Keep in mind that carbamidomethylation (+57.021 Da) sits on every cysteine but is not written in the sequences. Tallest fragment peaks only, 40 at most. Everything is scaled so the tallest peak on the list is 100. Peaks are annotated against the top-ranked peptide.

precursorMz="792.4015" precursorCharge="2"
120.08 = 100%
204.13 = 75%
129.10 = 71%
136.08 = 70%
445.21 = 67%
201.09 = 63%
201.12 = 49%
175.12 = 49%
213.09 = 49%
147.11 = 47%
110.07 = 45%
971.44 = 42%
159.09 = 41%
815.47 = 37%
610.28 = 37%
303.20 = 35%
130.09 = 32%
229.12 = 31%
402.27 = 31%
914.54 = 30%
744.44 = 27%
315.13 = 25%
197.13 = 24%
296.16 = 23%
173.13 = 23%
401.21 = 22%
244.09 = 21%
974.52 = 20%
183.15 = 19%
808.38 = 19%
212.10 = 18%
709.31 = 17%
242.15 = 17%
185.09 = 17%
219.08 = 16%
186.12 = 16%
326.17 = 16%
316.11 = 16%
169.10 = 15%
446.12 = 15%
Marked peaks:
* 147.11 = y1
* 204.13 = y2
* 303.20 = y3
* 402.27 = y4
* 974.52 = y10
* 296.16 = b3
* 610.28 = b6
* 129.10 = y1-H2O
* 130.09 = y1-NH3
* 186.12 = y2-H2O
* 197.13 = a2
* 244.09 = internal AGD
* 315.13 = internal AEN
* 316.11 = internal DEA
* 401.21 = internal EASI
Match: (pyro)-QIAENAGDEASIVVGK
Confidence: 90%
Alternative assignments: n/a
Molecular formula: C67H110N18O26 | Monoisotopic mass: 1582.7839 Da | Matched intensity: 36% | Precursor neutral mass: 1582.788 Da | Stretches of unproven order: Q1-A3, E4-A6, G7-I12

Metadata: Protease used: trypsin. For these measurements the instrument was Q Exactive and fragmentation was done by HCD.